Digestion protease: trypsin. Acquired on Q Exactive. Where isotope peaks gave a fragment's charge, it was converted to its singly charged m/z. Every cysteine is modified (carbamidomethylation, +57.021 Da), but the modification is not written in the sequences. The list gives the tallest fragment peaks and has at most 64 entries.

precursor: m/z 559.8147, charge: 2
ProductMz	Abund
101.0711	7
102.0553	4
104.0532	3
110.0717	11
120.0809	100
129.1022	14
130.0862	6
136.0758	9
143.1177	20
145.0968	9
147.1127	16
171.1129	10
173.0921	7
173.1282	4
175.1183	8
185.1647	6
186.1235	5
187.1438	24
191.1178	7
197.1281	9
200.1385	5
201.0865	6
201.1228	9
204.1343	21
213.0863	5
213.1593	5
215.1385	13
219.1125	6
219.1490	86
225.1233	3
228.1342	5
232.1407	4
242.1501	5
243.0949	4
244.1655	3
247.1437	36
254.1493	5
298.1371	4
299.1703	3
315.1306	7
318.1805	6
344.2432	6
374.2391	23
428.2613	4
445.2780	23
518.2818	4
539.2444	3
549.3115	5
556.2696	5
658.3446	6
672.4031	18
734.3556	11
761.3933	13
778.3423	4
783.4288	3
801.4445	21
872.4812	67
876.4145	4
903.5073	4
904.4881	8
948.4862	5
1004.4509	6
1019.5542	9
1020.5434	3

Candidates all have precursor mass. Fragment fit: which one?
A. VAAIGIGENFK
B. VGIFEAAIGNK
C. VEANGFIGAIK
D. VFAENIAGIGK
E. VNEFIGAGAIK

D. The matched b and y ions number 4 for A, 4 for B, 2 for C, 10 for D and 2 for E.

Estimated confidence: 99%
Labelled peaks:
- imm(E), 102.0553
- imm(F), 120.0809
- y1-H2O, 129.1022
- y1-NH3, 130.0862
- int GI-CO, 143.1177
- y1, 147.1127
- int GI, 171.1129
- int AE-CO, 173.0921
- y2-H2O, 186.1235
- int FA-CO, 191.1178
- int NI-CO, 200.1385
- int AE, 201.0865
- y2, 204.1343
- int FA, 219.1125
- a2, 219.1490
- int NI, 228.1342
- int IAG, 242.1501
- b2, 247.1437
- int NIA, 299.1703
- int AEN, 315.1306
- b3, 318.1805
- y4, 374.2391
- y5, 445.2780
- y7, 672.4031
- y8-H2O, 783.4288
- y8, 801.4445
- y9, 872.4812
- y10, 1019.5542